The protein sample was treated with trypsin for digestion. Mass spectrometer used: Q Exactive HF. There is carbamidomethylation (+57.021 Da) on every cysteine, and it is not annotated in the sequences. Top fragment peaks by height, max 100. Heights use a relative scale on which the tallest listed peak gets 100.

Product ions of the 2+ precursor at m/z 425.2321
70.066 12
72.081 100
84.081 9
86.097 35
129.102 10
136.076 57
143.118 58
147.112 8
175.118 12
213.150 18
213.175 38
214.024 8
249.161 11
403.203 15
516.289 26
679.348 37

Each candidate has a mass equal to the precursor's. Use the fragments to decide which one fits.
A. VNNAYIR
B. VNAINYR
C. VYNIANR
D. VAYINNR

D. Ion types: b and y; matched: 1 for A, 1 for B, 1 for C and 4 for D.

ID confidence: near certain, 98%
Assignments: y1+ at 175.118, y3+ at 403.203, y4+ at 516.289, y5+ at 679.348, a2+ at 143.118, immonium V at 72.081, immonium L/I at 86.097, immonium Y at 136.076